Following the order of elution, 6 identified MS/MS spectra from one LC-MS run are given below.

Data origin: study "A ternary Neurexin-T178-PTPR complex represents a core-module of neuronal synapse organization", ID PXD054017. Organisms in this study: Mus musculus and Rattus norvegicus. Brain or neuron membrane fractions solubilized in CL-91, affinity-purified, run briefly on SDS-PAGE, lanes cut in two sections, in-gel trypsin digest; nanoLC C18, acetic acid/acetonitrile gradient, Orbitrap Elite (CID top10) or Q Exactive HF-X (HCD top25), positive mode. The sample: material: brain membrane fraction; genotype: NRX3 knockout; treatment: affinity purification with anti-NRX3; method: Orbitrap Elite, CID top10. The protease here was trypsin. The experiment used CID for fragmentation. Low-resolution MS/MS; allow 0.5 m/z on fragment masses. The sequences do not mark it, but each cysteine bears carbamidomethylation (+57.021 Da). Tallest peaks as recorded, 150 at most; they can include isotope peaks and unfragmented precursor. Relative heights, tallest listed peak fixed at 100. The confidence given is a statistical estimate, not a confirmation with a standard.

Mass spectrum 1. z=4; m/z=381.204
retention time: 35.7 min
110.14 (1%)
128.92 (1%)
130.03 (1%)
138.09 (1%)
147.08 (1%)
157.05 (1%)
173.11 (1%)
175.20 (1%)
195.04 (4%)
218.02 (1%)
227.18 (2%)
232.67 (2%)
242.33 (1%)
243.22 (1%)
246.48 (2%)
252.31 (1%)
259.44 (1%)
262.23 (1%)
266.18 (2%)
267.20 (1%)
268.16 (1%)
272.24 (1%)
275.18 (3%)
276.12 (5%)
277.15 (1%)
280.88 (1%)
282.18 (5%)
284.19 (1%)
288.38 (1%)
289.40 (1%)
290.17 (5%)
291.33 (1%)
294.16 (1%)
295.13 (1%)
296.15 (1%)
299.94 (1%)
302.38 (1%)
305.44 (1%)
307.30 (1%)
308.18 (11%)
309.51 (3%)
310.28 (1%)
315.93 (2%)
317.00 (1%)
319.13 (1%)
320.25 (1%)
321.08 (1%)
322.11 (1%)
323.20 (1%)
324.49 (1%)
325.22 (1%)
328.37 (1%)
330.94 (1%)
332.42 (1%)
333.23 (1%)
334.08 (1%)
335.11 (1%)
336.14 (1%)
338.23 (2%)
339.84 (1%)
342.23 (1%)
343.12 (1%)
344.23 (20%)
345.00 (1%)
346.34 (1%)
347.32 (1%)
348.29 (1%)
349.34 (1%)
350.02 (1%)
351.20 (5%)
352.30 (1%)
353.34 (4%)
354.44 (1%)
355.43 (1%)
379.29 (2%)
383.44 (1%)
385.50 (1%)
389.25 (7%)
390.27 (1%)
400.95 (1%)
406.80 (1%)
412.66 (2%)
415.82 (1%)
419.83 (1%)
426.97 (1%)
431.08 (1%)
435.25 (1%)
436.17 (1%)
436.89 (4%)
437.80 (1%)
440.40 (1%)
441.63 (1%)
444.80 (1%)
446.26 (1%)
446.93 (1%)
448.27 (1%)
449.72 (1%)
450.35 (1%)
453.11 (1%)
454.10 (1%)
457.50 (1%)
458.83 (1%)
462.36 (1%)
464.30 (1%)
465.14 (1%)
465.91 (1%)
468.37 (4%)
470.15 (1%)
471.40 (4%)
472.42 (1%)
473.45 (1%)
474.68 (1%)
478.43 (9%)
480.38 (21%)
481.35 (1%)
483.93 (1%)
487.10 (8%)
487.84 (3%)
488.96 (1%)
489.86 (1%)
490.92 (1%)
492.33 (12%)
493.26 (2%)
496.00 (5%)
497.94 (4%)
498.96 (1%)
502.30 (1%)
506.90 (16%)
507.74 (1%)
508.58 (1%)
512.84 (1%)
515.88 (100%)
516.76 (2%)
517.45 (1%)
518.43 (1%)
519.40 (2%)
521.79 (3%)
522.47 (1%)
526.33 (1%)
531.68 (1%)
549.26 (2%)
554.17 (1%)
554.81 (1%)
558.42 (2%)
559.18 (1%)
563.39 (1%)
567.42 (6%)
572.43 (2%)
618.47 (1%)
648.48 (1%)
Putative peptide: HGLAIASHSVCLTR
Confidence: 99%
Modifications: only the fixed ones
Fragment ions: {"515.88": "y9++", "480.38": "y8++", "344.23": "y9+++", "506.90": "y9-H2O++", "492.33": "b5", "308.18": "b3", "478.43": "b10-H2O++", "389.25": "y3", "567.42": "b11++", "276.12": "y2", "290.17": "b3-H2O", "351.20": "a4", "282.18": "b6++", "195.04": "b2", "436.89": "y7++", "275.18": "y4++", "549.26": "y4", "572.43": "y10++", "493.26": "b5 13C", "390.27": "y3 13C"}

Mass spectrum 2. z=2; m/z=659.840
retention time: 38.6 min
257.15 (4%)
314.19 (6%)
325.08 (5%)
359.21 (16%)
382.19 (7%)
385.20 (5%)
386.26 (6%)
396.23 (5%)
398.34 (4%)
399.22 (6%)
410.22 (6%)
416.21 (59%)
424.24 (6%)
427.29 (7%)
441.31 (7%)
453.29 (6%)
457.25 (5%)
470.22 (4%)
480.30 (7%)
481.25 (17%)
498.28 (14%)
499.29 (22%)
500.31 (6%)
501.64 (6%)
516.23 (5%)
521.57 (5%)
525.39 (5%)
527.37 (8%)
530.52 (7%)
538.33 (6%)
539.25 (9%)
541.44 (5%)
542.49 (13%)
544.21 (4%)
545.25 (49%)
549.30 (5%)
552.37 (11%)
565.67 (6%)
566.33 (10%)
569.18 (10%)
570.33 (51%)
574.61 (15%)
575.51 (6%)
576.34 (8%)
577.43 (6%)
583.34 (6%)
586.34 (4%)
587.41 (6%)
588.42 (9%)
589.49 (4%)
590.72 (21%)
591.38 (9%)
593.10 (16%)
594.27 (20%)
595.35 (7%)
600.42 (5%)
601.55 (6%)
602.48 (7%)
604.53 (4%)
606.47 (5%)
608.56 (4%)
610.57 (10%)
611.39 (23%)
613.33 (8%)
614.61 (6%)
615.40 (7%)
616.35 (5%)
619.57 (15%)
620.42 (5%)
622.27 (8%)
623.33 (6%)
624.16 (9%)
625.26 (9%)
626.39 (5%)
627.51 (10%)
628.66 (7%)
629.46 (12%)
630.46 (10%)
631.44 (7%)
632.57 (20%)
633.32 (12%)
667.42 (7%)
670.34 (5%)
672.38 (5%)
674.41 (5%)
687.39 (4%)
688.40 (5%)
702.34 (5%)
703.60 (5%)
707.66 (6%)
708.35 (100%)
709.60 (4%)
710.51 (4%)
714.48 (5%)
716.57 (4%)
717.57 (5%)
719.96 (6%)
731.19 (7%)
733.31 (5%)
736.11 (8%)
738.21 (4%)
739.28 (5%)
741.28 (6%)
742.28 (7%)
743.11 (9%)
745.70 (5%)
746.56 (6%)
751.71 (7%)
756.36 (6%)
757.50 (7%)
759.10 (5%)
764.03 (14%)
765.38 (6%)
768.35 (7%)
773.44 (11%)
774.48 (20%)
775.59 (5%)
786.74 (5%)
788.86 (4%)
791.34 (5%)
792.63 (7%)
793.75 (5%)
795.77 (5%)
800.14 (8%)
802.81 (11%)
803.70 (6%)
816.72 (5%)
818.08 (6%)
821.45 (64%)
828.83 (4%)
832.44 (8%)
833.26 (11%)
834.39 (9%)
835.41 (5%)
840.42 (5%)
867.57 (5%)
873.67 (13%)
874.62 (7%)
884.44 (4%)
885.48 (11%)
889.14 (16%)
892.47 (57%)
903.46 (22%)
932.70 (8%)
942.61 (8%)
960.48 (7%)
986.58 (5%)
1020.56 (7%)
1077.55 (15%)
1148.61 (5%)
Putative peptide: GLAGQALYEGPSR
Confidence: 99%
Modifications: none
Fragment ions: {"708.35": "y6", "821.45": "y7", "416.21": "y4", "892.47": "y8", "545.25": "y5", "611.39": "b7", "903.46": "b9", "594.27": "b7-NH3", "774.48": "b8", "481.25": "b6-NH3", "359.21": "y3", "1077.55": "y10", "498.28": "b6", "885.48": "b9-H2O", "539.25": "y10++", "427.29": "b5", "960.48": "b10", "480.30": "b6-H2O", "1020.56": "y9", "595.35": "b7-NH3 13C", "410.22": "b5-NH3", "1148.61": "y11", "775.59": "b8 13C"}

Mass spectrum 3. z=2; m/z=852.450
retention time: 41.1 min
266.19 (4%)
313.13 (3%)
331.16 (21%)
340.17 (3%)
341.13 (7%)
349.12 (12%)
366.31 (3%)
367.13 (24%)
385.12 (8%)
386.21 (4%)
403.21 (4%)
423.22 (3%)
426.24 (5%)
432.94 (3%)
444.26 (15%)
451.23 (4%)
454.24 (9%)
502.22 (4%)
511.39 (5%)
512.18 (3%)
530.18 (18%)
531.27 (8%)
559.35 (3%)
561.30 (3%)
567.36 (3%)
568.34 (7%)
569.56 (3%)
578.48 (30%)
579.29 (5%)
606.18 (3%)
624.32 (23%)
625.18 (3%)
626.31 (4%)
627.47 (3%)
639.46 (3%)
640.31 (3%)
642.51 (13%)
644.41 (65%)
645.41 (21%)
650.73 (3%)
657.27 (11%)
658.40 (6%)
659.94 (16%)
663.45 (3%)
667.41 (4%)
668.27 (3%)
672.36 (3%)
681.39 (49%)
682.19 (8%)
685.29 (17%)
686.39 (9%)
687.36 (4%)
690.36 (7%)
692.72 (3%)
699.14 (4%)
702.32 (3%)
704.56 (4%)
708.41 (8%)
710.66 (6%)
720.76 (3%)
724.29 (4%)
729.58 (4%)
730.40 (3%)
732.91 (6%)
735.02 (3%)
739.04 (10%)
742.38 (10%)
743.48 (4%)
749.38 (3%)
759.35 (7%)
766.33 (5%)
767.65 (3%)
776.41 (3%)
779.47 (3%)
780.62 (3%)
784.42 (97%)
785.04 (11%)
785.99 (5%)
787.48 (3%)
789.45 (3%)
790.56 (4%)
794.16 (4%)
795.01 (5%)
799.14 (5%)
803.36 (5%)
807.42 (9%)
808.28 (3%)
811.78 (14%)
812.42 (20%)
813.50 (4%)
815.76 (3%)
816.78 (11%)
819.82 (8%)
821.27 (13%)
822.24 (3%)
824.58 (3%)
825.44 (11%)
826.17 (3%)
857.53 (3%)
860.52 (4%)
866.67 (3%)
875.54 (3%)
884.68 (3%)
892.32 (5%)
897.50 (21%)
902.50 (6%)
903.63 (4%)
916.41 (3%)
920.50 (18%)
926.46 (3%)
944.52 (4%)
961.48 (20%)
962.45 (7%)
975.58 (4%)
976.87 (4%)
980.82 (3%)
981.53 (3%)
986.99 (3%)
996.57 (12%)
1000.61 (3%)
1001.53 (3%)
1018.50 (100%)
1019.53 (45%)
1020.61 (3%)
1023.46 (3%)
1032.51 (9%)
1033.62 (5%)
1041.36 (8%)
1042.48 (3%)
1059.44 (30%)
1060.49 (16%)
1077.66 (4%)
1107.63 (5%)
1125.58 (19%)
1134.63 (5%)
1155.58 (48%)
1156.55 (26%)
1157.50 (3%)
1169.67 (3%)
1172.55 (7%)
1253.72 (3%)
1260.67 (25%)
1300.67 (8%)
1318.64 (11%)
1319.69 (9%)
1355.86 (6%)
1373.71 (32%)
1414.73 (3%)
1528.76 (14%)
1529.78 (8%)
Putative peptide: [Gln->pyro-Glu]-QQGPGKEVIPQDIPSK
Confidence: 99%
Modifications: cyclisation to pyroglutamate on the N-terminus
From protein: Protein piccolo (Pclo, Q9QYX7)
Fragment ions: {"784.42": "y7", "1373.71": "b13", "1260.67": "b12", "331.16": "y3", "897.50": "y8", "1125.58": "y10", "920.50": "b9", "444.26": "y4", "996.57": "y9", "807.42": "b8", "708.41": "b7", "690.36": "b7-H2O", "902.50": "b9-H2O", "426.24": "y4-H2O", "1107.63": "y10-H2O", "903.63": "b9-H2O 13C", "451.23": "b5", "808.28": "b8 13C", "1000.61": "b10-NH3", "559.35": "y5", "1253.72": "y11", "789.45": "b8-H2O", "561.30": "b6-H2O", "423.22": "a5"}

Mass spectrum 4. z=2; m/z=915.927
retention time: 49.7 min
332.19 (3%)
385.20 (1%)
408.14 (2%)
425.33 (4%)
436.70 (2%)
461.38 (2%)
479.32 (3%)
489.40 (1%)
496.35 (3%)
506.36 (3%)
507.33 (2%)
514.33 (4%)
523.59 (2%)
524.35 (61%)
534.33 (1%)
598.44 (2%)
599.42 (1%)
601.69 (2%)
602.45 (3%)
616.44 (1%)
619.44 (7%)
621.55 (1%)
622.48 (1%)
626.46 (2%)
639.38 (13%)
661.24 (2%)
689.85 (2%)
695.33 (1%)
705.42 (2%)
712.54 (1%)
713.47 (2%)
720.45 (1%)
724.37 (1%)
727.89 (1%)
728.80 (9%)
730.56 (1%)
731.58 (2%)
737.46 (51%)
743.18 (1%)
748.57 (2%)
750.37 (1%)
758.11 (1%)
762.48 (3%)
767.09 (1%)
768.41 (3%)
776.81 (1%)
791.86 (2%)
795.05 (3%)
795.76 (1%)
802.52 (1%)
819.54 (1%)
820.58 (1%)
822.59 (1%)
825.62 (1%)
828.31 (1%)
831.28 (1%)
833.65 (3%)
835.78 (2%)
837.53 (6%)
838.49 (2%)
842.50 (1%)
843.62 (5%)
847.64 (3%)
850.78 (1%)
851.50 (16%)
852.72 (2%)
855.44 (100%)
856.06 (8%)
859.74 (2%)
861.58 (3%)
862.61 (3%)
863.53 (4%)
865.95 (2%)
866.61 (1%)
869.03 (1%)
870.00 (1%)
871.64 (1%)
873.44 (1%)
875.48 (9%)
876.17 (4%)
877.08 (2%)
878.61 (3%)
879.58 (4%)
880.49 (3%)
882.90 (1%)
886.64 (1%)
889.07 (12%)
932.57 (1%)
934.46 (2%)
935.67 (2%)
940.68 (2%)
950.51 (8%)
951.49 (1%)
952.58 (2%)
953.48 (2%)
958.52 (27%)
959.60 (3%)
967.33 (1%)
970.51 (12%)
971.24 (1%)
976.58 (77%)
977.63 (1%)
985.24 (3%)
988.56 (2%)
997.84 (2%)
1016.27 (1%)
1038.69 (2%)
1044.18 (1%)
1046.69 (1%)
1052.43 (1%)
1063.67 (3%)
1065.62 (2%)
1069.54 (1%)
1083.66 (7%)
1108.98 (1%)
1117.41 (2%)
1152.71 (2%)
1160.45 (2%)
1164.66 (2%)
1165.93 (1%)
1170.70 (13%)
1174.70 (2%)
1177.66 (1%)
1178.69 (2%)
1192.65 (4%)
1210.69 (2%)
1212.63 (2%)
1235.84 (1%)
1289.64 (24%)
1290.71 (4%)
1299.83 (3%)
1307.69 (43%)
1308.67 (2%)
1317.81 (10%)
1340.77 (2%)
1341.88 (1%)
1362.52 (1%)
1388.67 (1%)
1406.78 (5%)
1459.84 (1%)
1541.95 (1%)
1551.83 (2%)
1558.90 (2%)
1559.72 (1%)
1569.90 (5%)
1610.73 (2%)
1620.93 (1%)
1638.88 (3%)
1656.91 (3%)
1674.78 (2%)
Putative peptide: ELDRFSLDSEDVYSR
Confidence: 99%
Modifications: none
Fragment ions: {"855.44": "y7", "976.58": "b8", "524.35": "y4", "737.46": "y12++", "1307.69": "b11", "958.52": "b8-H2O", "1289.64": "b11-H2O", "851.50": "y14++", "1170.70": "y10", "639.38": "y5", "970.51": "y8", "1317.81": "y11", "1083.66": "y9", "837.53": "y7-H2O", "1406.78": "b12", "843.62": "b7-H2O", "1569.90": "b13", "1192.65": "b10", "514.33": "b4", "425.33": "y3", "861.58": "b7", "1656.91": "b14", "833.65": "a7", "768.41": "y6", "1063.67": "b9", "795.05": "y13++", "496.35": "b4-H2O", "506.36": "y4-H2O", "1638.88": "b14-H2O", "1152.71": "y10-H2O", "748.57": "b6", "1174.70": "b10-H2O", "1551.83": "b13-H2O", "1164.66": "a10", "731.58": "b6-NH3", "1065.62": "y9-H2O", "1308.67": "b11 13C", "977.63": "b8 13C"}

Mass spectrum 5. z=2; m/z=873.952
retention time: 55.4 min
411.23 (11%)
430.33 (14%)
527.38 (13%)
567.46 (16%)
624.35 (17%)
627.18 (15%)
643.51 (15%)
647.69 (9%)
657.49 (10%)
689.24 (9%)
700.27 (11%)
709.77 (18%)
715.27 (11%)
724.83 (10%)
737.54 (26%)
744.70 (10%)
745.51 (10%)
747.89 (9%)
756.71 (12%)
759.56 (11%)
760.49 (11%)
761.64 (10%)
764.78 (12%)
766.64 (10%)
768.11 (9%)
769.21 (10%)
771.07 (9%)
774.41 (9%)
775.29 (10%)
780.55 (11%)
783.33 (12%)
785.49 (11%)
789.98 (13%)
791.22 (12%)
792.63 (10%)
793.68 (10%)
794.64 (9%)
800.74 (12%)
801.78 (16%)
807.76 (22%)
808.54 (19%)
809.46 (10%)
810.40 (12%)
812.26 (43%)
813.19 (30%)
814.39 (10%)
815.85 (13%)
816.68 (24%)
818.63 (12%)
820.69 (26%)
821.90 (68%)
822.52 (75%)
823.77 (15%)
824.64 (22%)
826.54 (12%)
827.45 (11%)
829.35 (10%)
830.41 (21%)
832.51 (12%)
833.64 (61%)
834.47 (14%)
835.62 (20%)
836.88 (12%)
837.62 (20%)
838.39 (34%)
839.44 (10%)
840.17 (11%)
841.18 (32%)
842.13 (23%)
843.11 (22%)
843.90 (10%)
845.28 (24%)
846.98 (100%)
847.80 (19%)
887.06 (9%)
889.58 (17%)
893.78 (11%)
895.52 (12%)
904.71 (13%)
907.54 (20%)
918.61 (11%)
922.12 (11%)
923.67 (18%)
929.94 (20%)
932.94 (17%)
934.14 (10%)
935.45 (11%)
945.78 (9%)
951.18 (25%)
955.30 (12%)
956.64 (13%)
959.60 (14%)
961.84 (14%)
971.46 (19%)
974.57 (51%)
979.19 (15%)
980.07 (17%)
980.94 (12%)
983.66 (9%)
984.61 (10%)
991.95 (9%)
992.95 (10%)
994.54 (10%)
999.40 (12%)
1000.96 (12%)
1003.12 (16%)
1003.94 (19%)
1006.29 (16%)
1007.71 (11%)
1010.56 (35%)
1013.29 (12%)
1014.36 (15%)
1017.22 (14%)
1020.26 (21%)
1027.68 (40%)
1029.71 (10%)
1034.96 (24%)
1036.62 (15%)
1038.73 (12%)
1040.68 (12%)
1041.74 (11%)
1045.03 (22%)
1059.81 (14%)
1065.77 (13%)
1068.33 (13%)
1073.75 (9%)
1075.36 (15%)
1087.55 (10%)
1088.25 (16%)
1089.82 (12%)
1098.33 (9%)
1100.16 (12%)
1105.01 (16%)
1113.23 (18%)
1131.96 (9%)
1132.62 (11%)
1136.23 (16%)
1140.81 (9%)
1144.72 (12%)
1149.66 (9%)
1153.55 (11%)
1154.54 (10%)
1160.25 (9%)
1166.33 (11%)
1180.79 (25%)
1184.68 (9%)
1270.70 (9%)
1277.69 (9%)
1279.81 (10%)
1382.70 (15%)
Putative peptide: [Gln->pyro-Glu]-QVISGVGISTPQYSTAR
Confidence: 90%
Modifications: cyclisation to pyroglutamate on the N-terminus
Fragment ions: {"822.52": "y7", "1010.56": "y9", "737.54": "b8", "1180.79": "y11", "824.64": "b9", "907.54": "b10-H2O", "624.35": "b7", "567.46": "b6", "411.23": "b4", "1279.81": "y12"}

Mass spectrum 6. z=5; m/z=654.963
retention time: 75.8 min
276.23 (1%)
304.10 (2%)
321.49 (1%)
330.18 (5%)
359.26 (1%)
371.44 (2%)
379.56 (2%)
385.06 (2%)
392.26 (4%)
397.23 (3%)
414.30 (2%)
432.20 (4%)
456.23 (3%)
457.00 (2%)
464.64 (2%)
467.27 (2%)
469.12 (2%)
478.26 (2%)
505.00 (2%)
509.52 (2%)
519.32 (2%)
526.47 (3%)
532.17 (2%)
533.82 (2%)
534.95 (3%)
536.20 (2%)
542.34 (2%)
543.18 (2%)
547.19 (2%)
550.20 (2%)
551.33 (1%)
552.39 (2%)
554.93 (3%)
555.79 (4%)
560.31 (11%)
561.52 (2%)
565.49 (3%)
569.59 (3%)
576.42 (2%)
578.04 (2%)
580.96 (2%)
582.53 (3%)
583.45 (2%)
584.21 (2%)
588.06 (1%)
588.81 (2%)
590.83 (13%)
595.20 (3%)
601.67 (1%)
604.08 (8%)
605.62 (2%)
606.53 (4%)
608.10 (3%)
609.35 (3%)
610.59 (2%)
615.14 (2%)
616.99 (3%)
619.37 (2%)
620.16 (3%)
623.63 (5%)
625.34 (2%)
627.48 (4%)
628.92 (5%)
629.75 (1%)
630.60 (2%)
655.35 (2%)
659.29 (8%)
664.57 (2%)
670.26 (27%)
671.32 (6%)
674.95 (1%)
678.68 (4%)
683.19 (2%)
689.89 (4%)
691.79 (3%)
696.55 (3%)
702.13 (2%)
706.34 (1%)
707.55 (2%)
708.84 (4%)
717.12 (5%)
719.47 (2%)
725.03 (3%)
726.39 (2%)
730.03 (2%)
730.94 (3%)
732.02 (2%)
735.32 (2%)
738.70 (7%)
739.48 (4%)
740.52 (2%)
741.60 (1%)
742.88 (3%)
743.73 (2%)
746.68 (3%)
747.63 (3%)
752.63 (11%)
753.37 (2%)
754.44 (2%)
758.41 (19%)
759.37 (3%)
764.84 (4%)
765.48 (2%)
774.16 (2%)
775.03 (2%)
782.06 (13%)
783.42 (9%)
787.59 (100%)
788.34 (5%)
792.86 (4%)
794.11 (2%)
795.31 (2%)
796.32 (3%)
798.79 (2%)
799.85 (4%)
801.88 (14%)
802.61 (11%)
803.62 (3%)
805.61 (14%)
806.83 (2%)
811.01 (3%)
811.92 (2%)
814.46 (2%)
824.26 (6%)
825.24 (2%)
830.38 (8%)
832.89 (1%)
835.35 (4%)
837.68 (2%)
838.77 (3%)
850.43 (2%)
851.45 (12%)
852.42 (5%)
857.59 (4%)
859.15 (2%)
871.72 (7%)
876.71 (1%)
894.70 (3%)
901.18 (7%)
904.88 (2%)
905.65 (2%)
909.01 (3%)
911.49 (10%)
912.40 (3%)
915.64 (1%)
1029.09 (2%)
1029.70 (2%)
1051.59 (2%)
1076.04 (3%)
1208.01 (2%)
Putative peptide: SPQEEVLQPLINLYGLLHGLQAVVVQQER
Confidence: 99%
Modifications: none
From protein: Rho guanine nucleotide exchange factor 2 (Arhgef2, Q60875)
Fragment ions: {"787.59": "y21+++", "670.26": "b6", "758.41": "y6", "560.31": "y4", "911.49": "b8", "783.42": "b7", "604.08": "y16+++", "659.29": "y5", "830.38": "y22+++", "671.32": "b6 13C", "432.20": "y3", "857.59": "y7", "912.40": "b8 13C", "759.37": "y6 13C"}